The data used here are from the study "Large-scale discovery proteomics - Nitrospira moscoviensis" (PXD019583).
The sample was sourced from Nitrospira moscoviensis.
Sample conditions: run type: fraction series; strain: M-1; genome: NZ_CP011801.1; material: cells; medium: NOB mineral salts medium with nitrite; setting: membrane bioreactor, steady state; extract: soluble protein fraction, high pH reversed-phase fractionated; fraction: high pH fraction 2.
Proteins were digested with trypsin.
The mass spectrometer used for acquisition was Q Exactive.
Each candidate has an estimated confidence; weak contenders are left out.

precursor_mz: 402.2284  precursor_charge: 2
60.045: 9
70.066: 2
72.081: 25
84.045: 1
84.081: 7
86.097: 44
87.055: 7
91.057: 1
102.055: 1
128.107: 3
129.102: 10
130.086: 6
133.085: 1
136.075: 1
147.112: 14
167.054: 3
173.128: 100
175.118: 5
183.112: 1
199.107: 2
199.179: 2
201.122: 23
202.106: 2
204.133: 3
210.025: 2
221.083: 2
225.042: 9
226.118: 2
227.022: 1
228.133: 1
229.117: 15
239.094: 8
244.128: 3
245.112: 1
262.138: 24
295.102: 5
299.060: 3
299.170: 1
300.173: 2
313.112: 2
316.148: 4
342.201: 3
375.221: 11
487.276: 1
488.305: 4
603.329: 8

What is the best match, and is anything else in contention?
{"SLDIIDK": 0.99}

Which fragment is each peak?
147.112 [y1] | 262.138 [y2] | 375.221 [y3] | 488.305 [y4] | 603.329 [y5] | 201.122 [b2] | 316.148 [b3] | 129.102 [y1-H2O] | 130.086 [y1-NH3] | 244.128 [y2-H2O] | 245.112 [y2-NH3] | 183.112 [b2-H2O] | 60.045 [a1] | 173.128 [a2] | 229.117 [int. LD] | 342.201 [int. LDI] | 84.081 [imm K-NH3] | 86.097 [imm L/I]